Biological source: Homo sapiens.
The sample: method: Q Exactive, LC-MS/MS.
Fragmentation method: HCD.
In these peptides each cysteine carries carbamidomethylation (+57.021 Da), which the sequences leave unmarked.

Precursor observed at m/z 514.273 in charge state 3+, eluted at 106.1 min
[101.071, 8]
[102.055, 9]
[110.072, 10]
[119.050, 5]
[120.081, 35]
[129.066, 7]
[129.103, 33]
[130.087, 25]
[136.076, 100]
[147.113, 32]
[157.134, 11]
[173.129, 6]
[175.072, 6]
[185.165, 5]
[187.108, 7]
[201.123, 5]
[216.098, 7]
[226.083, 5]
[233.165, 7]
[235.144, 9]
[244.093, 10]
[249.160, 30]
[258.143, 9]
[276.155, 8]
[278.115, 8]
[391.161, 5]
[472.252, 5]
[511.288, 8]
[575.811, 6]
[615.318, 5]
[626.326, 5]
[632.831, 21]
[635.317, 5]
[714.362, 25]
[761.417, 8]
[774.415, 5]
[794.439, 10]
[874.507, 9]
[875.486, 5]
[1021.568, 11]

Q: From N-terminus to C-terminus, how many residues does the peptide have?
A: The peptide is 12 residues long.

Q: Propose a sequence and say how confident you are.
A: {"IYNEFLERTVEK": "near certain, 99%"}

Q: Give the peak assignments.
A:
147.113: y1
276.155: y2
761.417: y6
874.507: y7
1021.568: y8
511.288: y8^2
575.811: y9^2
632.831: y10^2
714.362: y11^2
129.103: y1-H2O
130.087: y1-NH3
258.143: y2-H2O
249.160: a2
173.129: internal TV-CO
201.123: internal TV
216.098: internal NE-CO
226.083: internal NE-H2O
244.093: internal NE
278.115: internal YN
391.161: internal NEF
102.055: immonium E
120.081: immonium F
136.076: immonium Y